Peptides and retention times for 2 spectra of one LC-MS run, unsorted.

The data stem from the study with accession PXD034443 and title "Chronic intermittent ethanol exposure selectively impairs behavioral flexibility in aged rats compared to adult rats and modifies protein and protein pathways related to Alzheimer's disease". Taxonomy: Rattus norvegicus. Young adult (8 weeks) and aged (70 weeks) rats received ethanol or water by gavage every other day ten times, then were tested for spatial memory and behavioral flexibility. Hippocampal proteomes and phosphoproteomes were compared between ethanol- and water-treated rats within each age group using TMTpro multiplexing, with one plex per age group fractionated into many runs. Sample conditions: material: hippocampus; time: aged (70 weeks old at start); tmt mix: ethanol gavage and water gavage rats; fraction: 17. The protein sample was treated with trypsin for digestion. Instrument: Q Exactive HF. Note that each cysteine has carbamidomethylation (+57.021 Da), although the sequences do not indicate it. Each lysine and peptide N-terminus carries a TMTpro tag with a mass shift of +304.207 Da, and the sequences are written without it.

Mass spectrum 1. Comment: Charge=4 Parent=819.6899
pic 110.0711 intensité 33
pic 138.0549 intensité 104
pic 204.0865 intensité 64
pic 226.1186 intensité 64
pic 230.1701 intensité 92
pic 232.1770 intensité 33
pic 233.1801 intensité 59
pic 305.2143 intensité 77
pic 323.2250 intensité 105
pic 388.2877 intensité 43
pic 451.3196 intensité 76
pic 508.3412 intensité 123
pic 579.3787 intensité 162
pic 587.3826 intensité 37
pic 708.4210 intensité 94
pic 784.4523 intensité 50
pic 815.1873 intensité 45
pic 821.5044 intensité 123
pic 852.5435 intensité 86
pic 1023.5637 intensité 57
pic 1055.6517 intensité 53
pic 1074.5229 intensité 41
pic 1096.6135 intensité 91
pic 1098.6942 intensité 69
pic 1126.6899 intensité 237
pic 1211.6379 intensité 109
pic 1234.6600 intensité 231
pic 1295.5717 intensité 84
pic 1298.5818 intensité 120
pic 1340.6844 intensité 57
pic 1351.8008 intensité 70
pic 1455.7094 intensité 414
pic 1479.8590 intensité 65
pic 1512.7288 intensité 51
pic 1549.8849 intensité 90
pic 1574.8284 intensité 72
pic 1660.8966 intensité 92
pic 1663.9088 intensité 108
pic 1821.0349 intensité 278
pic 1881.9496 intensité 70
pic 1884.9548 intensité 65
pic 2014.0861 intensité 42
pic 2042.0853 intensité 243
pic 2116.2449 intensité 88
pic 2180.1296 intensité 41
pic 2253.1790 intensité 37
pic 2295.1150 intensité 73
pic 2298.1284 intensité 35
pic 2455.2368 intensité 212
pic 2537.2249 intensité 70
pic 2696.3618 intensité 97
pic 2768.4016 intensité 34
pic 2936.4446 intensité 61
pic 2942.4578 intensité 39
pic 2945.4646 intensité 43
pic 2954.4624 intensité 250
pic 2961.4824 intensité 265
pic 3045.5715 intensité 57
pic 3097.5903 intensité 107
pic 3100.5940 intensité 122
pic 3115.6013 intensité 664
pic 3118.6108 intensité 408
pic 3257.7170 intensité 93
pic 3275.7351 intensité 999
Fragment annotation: 451.32 (y1), 508.34 (y2), 579.38 (y3), 708.42 (y4), 821.50 (y5), 1023.56 (y7), 1234.66 (y9), 1821.03 (y12), 2180.13 (y15), 852.54 (b2), 1096.61 (b4), 1211.64 (b5), 1340.68 (b6), 1455.71 (b7), 1512.73 (b8), 2042.09 (b10), 2253.18 (b12), 2455.24 (b14), 2768.40 (b17), 2014.09 (a10), 815.19 (precursor-H2O++++), 3275.74 (precursor), 587.38 (GPK internal), 305.21 (intact tag)
Top hit: KDEDDEN[+0.9840]GPKPNSDLEAGK
Conf.: 99%
Recorded at 41.4 min

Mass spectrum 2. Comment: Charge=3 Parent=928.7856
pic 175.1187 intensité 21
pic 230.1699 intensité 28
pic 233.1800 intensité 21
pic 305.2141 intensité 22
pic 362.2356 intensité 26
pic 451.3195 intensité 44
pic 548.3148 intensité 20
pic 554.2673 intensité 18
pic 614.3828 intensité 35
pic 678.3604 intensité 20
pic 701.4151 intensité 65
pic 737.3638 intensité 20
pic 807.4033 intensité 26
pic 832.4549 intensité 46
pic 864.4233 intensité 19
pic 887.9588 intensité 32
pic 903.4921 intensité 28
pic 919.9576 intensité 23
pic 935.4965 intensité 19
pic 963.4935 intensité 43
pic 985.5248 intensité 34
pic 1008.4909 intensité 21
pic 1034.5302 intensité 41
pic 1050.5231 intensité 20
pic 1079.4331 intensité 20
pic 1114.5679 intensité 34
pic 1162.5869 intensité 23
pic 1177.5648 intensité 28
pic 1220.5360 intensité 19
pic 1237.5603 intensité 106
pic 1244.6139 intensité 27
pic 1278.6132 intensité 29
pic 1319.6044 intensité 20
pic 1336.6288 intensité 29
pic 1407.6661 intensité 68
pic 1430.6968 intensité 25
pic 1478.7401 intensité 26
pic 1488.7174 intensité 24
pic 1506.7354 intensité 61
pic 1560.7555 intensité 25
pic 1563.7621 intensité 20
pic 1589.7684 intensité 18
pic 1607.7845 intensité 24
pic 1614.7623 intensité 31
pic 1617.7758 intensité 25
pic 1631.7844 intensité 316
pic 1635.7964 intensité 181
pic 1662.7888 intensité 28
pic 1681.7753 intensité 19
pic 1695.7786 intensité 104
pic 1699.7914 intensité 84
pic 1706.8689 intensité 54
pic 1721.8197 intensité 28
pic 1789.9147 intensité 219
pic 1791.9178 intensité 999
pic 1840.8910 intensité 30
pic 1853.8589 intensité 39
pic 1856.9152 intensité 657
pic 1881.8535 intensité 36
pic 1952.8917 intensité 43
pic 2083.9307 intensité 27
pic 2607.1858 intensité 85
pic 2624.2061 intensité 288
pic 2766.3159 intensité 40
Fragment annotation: 451.32 (y1), 614.38 (y2), 701.42 (y3), 832.45 (y4), 903.49 (y5), 1177.56 (y7), 1278.61 (y8), 737.36 (b4), 1008.49 (b6), 1237.56 (b8), 1336.63 (b9), 1407.67 (b10), 1506.74 (b11), 1607.78 (b12), 1721.82 (b13), 1881.85 (b14), 1952.89 (b15), 2083.93 (b16), 1430.70 (y10-H2O), 1220.54 (b8-NH3), 1319.60 (b9-NH3), 1488.72 (b11-H2O), 1589.77 (b12-H2O), 1478.74 (a11), 1853.86 (a14), 305.21 (intact tag)
Top hit: STEDRDNDVAVTNCAMSYK
Conf.: 99%
Recorded at 47.5 min